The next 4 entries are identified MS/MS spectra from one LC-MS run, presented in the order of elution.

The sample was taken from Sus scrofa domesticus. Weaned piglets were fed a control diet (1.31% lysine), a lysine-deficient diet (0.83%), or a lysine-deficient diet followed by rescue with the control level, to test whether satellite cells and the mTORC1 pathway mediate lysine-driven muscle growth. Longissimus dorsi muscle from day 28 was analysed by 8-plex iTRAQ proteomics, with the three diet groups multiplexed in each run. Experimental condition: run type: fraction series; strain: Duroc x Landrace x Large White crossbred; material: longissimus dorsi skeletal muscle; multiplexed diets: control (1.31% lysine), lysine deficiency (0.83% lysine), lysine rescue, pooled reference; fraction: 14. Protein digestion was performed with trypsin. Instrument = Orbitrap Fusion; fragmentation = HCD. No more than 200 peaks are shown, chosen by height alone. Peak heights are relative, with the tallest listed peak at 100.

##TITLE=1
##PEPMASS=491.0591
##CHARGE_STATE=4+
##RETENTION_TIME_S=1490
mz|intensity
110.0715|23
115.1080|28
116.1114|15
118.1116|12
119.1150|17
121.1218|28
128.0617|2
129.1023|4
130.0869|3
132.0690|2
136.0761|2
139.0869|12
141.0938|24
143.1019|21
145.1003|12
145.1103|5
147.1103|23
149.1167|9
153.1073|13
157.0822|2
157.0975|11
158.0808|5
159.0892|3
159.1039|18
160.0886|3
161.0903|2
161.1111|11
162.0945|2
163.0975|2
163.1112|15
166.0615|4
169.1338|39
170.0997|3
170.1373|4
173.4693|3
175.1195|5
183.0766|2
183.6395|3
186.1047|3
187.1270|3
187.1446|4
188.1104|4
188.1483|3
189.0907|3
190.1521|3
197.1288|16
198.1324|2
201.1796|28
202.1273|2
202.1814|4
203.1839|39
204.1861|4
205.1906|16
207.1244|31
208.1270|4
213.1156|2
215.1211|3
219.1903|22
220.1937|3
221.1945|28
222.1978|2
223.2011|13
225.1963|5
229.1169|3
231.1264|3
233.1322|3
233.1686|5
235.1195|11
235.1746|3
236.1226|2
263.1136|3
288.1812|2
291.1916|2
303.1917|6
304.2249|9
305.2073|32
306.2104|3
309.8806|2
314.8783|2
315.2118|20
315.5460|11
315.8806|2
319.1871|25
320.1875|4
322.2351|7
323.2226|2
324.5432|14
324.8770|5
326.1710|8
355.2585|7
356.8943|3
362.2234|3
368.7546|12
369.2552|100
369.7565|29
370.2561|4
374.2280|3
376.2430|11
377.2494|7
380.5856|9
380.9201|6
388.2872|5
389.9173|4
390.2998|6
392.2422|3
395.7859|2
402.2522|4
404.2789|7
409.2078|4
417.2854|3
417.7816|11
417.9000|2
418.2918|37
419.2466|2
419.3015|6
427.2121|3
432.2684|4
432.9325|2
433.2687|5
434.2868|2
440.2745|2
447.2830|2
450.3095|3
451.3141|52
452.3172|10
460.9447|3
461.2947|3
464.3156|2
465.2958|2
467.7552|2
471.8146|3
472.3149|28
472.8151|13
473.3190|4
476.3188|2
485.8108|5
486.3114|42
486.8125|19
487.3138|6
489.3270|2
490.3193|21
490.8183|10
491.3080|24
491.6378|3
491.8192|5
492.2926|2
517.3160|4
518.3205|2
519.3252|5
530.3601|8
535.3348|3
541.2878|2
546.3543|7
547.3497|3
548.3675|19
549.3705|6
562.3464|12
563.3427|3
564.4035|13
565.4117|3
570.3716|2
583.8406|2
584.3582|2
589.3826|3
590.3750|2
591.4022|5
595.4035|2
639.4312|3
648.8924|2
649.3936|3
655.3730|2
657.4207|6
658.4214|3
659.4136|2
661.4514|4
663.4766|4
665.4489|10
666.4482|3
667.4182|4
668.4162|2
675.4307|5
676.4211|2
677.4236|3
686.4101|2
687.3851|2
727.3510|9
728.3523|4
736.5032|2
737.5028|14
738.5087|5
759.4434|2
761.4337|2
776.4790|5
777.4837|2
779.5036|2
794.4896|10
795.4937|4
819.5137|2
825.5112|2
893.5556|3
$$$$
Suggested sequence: (+304.21)-K(+304.21)PHPVETLK(+304.21)
Probability: 99%
Other contenders: none found
Error: -8.4 ppm
Cleavages seen: 8 of 8
Stretches of unproven order: none
Annotation:
y1: 451.3141
y2: 564.4035
y3: 665.4489
y4: 794.4896
y5: 893.5556
y5^2: 447.2830
b1: 737.5028
b1^2: 369.2552
b2^2: 417.7816
b3^2: 486.3114
b3^3: 324.5432
b4^3: 356.8943
b5^3: 389.9173
b6^2: 648.8924
b6^3: 432.9325
y1-NH3: 434.2868
y4-H2O: 776.4790
PVE internal: 326.1710
PVET internal: 427.2121
imm(H): 110.0715
tag ion: 305.2073
reporter ion: 115.1080
reporter ion: 116.1114
reporter ion: 118.1116
reporter ion: 119.1150
reporter ion: 121.1218
tag ion isotope: 306.2104
b3^3 isotope: 324.8770
b1^2 isotope: 369.7565
b1^2 2nd isotope: 370.2561
y1 isotope: 452.3172
b3^2 isotope: 486.8125
b3^2 2nd isotope: 487.3138
y2 isotope: 565.4117
b6^2 isotope: 649.3936
y3 isotope: 666.4482
b1 isotope: 738.5087
y4-H2O isotope: 777.4837
y4 isotope: 795.4937

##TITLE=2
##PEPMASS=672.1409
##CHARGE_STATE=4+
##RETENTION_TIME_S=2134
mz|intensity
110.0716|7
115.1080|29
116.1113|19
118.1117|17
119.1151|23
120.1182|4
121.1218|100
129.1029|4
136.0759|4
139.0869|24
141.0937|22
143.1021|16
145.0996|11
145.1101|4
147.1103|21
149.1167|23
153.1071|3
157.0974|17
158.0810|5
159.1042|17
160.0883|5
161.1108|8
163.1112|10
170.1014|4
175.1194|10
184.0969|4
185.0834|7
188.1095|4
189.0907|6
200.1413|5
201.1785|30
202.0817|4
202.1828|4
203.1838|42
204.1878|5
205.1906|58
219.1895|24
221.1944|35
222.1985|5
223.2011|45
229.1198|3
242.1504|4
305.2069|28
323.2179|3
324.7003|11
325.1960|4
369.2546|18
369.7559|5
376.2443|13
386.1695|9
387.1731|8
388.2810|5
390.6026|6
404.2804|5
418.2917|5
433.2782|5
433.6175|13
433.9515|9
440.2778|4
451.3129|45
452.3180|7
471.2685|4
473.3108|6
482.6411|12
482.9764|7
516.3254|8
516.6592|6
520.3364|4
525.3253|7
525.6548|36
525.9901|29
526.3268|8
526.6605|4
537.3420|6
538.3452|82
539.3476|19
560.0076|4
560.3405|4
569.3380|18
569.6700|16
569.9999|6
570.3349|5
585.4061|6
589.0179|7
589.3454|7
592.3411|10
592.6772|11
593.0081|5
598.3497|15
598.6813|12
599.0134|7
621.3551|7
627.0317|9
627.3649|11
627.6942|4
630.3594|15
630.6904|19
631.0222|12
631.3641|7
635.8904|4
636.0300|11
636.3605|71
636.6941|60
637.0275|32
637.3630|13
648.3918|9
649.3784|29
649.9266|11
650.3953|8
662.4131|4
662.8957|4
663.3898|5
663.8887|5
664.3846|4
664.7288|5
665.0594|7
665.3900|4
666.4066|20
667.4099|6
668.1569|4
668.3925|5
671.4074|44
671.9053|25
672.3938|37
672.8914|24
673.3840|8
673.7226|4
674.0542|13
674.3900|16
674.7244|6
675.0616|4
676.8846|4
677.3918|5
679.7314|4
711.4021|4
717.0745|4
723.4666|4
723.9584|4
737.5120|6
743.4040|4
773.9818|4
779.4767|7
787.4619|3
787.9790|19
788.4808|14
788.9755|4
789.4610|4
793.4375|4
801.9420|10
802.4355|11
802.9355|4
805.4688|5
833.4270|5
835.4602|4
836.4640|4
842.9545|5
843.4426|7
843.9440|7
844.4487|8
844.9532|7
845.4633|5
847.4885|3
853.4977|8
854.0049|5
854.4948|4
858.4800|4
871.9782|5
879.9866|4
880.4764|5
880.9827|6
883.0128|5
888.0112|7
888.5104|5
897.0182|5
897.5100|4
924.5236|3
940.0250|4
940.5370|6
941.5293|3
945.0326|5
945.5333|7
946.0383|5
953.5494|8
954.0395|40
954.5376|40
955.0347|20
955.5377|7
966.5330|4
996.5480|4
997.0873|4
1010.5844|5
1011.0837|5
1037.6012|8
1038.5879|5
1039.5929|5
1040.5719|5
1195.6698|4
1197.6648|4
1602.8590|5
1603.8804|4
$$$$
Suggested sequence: (+304.21)-K(+304.21)K(+304.21)EFEMSNLQSK(+304.21)
Probability: 99%
Other contenders: none found
Error: -9.7 ppm
Cleavages seen: 11 of 11
Stretches of unproven order: none
Annotation:
y1: 451.3129
y2: 538.3452
y3: 666.4066
b1: 737.5120
b1^2: 369.2546
b2^2: 585.4061
b2^3: 390.6026
b3^2: 649.9266
b3^3: 433.6175
b4^2: 723.4666
b4^3: 482.6411
b5^2: 787.9790
b5^3: 525.6548
b6^2: 853.4977
b6^3: 569.3380
b7^2: 897.0182
b7^3: 598.3497
b8^2: 954.0395
b8^3: 636.3605
b9^2: 1010.5844
b9^3: 674.0542
y2-H2O: 520.3364
y3-H2O: 648.3918
y3-NH3: 649.3784
y3-H2O^2: 324.7003
y3-NH3^2: 325.1960
y11-NH3^2: 966.5330
b5-NH3^2: 779.4767
b7-H2O^2: 888.0112
b8-H2O^2: 945.0326
b8-NH3^2: 945.5333
reporter ion: 115.1080
reporter ion: 116.1113
reporter ion: 118.1117
reporter ion: 119.1151
reporter ion: 120.1182
reporter ion: 121.1218
b1^2 isotope: 369.7559
b3^3 isotope: 433.9515
y1 isotope: 452.3180
b4^3 isotope: 482.9764
b5^3 isotope: 525.9901
b5^3 2nd isotope: 526.3268
b5^3 3rd isotope: 526.6605
y2 isotope: 539.3476
b6^3 isotope: 569.6700
b6^3 2nd isotope: 569.9999
b6^3 3rd isotope: 570.3349
b7^3 isotope: 598.6813
b7^3 2nd isotope: 599.0134
b8^3 isotope: 636.6941
b8^3 2nd isotope: 637.0275
b8^3 3rd isotope: 637.3630
y3 isotope: 667.4099
b9^3 isotope: 674.3900
b9^3 2nd isotope: 674.7244
b9^3 3rd isotope: 675.0616
b5^2 isotope: 788.4808
b5^2 2nd isotope: 788.9755
b6^2 isotope: 854.0049
b7-H2O^2 isotope: 888.5104
b8-NH3^2 isotope: 946.0383
b8^2 isotope: 954.5376
b8^2 2nd isotope: 955.0347
b8^2 3rd isotope: 955.5377
b9^2 isotope: 1011.0837

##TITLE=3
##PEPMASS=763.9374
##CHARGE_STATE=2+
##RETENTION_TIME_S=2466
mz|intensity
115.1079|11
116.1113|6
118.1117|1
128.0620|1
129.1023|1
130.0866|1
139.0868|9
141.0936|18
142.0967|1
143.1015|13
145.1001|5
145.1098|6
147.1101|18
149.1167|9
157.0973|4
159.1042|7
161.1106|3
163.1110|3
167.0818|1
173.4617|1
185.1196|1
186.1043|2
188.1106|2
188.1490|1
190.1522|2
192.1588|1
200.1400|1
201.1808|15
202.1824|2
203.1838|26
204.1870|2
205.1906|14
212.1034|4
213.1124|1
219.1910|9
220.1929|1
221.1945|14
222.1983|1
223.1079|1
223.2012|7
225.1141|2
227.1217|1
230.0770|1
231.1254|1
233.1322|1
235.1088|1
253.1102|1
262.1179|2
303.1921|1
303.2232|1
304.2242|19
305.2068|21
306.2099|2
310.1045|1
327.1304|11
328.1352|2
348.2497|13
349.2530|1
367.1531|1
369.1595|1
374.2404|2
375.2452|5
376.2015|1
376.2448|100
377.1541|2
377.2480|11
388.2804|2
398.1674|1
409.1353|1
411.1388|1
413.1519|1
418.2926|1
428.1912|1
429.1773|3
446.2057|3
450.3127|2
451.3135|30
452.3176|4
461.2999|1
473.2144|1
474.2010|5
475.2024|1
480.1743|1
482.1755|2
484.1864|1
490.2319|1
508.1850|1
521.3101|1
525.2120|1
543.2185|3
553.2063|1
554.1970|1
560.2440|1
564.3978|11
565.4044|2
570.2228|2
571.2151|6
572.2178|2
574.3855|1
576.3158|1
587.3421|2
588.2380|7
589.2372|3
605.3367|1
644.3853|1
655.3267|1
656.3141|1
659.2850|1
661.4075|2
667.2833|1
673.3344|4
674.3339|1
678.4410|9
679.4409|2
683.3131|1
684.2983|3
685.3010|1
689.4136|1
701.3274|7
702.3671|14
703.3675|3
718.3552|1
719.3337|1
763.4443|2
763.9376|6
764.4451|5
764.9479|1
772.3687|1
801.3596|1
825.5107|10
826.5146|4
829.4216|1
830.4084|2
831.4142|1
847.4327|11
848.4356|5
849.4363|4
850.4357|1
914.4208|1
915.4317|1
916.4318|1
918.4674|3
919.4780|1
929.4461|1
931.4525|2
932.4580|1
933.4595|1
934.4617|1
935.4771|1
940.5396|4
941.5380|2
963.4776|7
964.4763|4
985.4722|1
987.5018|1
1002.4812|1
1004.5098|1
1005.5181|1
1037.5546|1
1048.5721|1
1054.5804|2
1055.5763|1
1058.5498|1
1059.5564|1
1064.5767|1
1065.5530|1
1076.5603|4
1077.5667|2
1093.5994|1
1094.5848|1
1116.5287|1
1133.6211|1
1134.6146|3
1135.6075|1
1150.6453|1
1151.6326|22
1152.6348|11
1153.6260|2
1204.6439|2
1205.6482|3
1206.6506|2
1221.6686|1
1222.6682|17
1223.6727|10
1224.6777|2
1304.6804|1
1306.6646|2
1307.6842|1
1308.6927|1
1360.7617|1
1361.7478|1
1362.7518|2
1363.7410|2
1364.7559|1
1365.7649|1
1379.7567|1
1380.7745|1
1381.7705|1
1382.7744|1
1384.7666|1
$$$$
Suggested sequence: (+304.21)-APNDFNLK(+304.21)
Probability: 99%
Other contenders: none found
Error: -7.3 ppm
Cleavages seen: 7 of 7
Stretches of unproven order: none
Annotation:
y1: 451.3135
y2: 564.3978
y3: 678.4410
y4: 825.5107
y5: 940.5396
y6: 1054.5804
y7: 1151.6326
y7^2: 576.3158
b1: 376.2448
b3: 587.3421
b4: 702.3671
b6: 963.4776
b7: 1076.5603
y3-NH3: 661.4075
y6-NH3: 1037.5546
y7-H2O: 1133.6211
y7-NH3: 1134.6146
b7-H2O: 1058.5498
a1: 348.2497
a6: 935.4771
a7: 1048.5721
parent^2: 763.9376
PND internal: 327.1304
PNDFN internal: 588.2380
reporter ion: 115.1079
reporter ion: 116.1113
reporter ion: 118.1117
PND internal isotope: 328.1352
a1 isotope: 349.2530
b1 isotope: 377.2480
y1 isotope: 452.3176
y2 isotope: 565.4044
PNDFN internal isotope: 589.2372
y3 isotope: 679.4409
b4 isotope: 703.3675
parent^2 isotope: 764.4451
parent^2 2nd isotope: 764.9479
y4 isotope: 826.5146
y5 isotope: 941.5380
b6 isotope: 964.4763
y6 isotope: 1055.5763
b7-H2O isotope: 1059.5564
b7 isotope: 1077.5667
y7 isotope: 1152.6348

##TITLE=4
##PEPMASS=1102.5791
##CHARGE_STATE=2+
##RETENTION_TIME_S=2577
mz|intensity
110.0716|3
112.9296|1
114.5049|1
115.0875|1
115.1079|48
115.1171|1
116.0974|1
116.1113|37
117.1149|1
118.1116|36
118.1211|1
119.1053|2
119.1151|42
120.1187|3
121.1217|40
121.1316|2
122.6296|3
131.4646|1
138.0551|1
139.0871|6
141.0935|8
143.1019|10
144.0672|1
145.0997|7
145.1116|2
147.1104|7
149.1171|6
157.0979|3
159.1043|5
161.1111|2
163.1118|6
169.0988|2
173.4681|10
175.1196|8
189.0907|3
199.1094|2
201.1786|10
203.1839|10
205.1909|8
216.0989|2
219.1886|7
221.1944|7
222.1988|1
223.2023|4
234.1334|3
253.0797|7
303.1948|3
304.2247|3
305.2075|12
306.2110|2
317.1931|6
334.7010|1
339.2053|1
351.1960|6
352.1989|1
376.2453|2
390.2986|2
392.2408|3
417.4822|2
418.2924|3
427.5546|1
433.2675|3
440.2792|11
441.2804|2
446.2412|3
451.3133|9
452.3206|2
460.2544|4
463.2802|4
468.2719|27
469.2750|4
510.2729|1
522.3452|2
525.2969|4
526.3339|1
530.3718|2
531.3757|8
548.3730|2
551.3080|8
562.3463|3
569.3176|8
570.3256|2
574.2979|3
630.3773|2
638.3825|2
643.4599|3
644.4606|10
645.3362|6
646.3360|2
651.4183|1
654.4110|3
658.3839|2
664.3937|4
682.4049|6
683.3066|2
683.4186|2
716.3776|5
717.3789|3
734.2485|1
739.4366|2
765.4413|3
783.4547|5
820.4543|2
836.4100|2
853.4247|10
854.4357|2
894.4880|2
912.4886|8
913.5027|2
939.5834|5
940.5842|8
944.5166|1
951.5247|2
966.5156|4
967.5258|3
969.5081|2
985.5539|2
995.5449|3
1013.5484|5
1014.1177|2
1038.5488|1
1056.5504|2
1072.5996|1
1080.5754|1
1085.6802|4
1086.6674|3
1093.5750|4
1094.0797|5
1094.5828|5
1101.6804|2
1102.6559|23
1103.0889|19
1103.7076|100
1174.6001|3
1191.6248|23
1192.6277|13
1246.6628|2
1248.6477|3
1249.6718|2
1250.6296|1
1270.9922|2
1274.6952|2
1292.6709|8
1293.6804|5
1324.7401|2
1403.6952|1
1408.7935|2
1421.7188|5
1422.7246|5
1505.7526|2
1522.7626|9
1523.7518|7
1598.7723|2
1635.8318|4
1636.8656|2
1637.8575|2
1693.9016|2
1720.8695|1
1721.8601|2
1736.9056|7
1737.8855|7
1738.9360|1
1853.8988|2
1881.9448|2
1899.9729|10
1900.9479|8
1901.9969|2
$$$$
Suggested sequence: (+304.21)-YTLTETPQLHAAQEAAR
Probability: 99%
Other contenders: none found
Error: -4.7 ppm
Cleavages seen: 14 of 16
Stretches of unproven order: P7-Q8
Annotation:
y1: 175.1196
y3: 317.1931
y4: 446.2412
y5: 574.2979
y6: 645.3362
y7: 716.3776
y8: 853.4247
y9: 966.5156
y11: 1191.6248
y12: 1292.6709
y13: 1421.7188
y14: 1522.7626
y15: 1635.8318
y16: 1736.9056
b1: 468.2719
b2: 569.3176
b3: 682.4049
b4: 783.4547
b5: 912.4886
b6: 1013.5484
y8-NH3: 836.4100
y11-NH3: 1174.6001
y13-H2O: 1403.6952
y14-NH3: 1505.7526
b2-H2O: 551.3080
b3-H2O: 664.3937
b4-H2O: 765.4413
b5-H2O: 894.4880
b6-H2O: 995.5449
a1: 440.2792
a3: 654.4110
a6: 985.5539
parent-H2O^2: 1093.5750
PQL internal: 339.2053
imm(H): 110.0716
reporter ion: 115.1079
reporter ion: 115.1171
reporter ion: 116.1113
reporter ion: 117.1149
reporter ion: 118.1116
reporter ion: 118.1211
reporter ion: 119.1053
reporter ion: 119.1151
reporter ion: 120.1187
reporter ion: 121.1217
a1 isotope: 441.2804
b1 isotope: 469.2750
b2 isotope: 570.3256
y6 isotope: 646.3360
y7 isotope: 717.3789
y8 isotope: 854.4357
y9 isotope: 967.5258
parent-H2O^2 isotope: 1094.0797
parent-H2O^2 2nd isotope: 1094.5828
y11 isotope: 1192.6277
y12 isotope: 1293.6804
y13 isotope: 1422.7246